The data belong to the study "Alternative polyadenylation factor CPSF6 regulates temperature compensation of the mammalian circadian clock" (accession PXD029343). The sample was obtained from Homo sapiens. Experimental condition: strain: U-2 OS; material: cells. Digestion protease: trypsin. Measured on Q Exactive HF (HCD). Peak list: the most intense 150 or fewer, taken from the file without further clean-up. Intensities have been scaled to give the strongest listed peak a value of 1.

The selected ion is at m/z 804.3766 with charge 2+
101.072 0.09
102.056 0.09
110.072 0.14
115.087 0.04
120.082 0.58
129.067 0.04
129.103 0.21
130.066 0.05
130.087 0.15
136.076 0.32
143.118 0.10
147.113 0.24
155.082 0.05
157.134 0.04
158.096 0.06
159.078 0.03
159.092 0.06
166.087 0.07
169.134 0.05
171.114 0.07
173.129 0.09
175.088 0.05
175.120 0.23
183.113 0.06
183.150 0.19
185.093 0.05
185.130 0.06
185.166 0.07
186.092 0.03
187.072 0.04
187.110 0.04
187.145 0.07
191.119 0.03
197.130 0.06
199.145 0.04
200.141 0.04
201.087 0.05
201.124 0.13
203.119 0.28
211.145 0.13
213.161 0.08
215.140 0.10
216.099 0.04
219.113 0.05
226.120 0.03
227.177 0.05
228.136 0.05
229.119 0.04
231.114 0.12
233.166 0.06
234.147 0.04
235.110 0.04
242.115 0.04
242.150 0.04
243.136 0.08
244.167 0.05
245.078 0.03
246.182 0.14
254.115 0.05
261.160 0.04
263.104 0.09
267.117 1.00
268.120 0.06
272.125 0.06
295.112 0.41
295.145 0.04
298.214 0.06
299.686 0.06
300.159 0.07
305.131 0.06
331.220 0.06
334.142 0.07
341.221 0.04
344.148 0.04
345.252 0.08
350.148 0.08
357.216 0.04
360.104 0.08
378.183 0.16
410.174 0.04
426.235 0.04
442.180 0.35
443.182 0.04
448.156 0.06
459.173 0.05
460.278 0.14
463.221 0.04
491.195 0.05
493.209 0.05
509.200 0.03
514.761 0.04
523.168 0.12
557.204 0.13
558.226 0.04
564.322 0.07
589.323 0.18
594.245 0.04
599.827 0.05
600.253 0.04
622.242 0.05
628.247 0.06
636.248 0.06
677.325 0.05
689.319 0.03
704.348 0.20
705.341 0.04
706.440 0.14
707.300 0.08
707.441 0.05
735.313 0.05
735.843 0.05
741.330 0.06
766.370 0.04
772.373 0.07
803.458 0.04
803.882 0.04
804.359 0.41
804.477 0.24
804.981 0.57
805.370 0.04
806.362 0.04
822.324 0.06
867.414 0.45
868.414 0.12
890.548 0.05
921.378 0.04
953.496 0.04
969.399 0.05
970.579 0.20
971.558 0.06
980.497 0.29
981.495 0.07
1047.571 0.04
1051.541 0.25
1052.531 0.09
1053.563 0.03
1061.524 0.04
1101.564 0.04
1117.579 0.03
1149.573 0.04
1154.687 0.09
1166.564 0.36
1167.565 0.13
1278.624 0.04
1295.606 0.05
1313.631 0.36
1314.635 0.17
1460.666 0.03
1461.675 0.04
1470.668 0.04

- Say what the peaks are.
  147.11 -> y1 | 246.18 -> y2 | 345.25 -> y3 | 460.28 -> y4 | 589.32 -> y5 | 704.35 -> y6 | 867.41 -> y7 | 980.50 -> y8 | 1051.54 -> y9 | 1166.56 -> y10 | 1313.63 -> y11 | 295.11 -> b2 | 442.18 -> b3 | 557.20 -> b4 | 628.25 -> b5 | 741.33 -> b6 | 129.10 -> y1-H2O | 130.09 -> y1-NH3 | 1295.61 -> y11-H2O | 231.11 -> b2-CH4SO | 378.18 -> b3-CH4SO | 493.21 -> b4-CH4SO | 267.12 -> a2 | 600.25 -> a5 | 772.37 -> prec-CH4SO++ | 157.13 -> internal-AL-CO | 159.08 -> internal-DA-CO | 185.13 -> internal-AL | 187.07 -> internal-DA | 199.15 -> internal-VV | 235.11 -> internal-FD-CO | 245.08 -> internal-DE | 263.10 -> internal-FD | 295.15 -> internal-FF | 334.14 -> internal-FDA | 344.15 -> internal-EDV | 360.10 -> internal-DED | 410.17 -> internal-FFD | 459.17 -> internal-DEDV | 463.22 -> internal-DALY | 523.17 -> internal-YDED | 102.06 -> E immonium | 120.08 -> F immonium | 136.08 -> Y immonium | 268.12 -> a2 isotope | 443.18 -> b3 isotope | 868.41 -> y7 isotope | 981.50 -> y8 isotope | 1167.57 -> y10 isotope | 1314.64 -> y11 isotope

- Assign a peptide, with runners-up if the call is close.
  M(ox)FFDALYDEDVVK
Probability: 99%

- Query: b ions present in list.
  b2, b3, b4, b5 and b6.